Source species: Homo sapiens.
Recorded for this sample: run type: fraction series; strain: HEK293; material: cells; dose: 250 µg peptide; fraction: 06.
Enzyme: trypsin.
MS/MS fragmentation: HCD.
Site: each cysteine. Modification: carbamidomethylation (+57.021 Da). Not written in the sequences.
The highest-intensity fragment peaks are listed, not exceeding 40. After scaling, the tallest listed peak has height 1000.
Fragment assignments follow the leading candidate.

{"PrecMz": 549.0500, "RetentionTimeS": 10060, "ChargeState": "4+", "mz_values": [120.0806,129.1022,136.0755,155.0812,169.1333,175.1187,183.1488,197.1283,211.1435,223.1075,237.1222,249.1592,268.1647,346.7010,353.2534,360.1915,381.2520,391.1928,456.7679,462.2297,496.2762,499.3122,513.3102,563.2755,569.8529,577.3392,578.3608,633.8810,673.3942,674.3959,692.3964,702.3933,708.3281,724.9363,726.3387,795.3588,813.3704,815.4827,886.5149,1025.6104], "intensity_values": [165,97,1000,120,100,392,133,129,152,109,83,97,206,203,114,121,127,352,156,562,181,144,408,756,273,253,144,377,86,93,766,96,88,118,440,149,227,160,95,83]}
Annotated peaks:
imm(Y): 136.0755
internal PG: 155.0812
y1: 175.1187
a2: 183.1488
b2: 211.1435
y4-NH3(2+): 223.1075
b3: 268.1647
a4: 353.2534
b4: 381.2520
y3: 391.1928
b9(2+): 456.7679
y4: 462.2297
b10(2+): 513.3102
y5: 563.2755
b11(2+): 569.8529
y6-H2O: 708.3281
y6: 726.3387
y7-H2O: 795.3588
y7: 813.3704
b8: 815.4827
b10: 1025.6104
Call: IPGLLSPHPLLQ(+0.98)LSYTATDR
Estimated confidence: medium, 65%
Runners-up: IPGLLSPHPLLQLSYTATDR as its M+1 isotope - very low, 30%
Protein's organism: Homo sapiens
Measured neutral mass: 2192.171 Da